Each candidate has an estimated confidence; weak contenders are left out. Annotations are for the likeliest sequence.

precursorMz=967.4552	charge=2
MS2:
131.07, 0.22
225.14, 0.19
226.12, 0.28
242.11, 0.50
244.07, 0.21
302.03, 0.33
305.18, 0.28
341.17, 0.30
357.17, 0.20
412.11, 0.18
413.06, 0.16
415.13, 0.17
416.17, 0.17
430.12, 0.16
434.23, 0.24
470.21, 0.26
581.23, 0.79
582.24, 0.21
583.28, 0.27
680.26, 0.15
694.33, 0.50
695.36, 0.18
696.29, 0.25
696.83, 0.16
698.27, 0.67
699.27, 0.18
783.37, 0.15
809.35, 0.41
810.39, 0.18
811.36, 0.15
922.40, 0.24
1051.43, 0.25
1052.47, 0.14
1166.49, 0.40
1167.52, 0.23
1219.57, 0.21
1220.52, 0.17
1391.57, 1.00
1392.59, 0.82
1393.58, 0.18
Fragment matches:
225.14,b2-NH3
242.11,b2
305.18,y3
357.17,b3
416.17,y4-H2O
434.23,y4
581.23,y5
582.24,y5 isotope
694.33,y6
695.36,y6 isotope
696.29,y12²⁺
809.35,y7
810.39,y7 isotope
922.40,y8
1051.43,y9
1052.47,y9 isotope
1166.49,y10
1167.52,y10 isotope
1391.57,y12
1392.59,y12 isotope
Putative peptide: LQDGEPQDELDIFEGTK
Conf.: near certain, 99%
Chemical formula: C83H128N20O33 | Mass error: +0.3 ppm | Bonds covered: 11 of 16 | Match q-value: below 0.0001 | Species: Trichodesmium erythraeum

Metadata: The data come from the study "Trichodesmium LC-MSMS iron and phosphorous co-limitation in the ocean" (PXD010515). Sample origin: Trichodesmium erythraeum IMS101. Sample conditions: strain: IMS101. Digestion enzyme: trypsin. Instrument of acquisition: Orbitrap Fusion. Expect fragment mass errors of up to 0.5 m/z.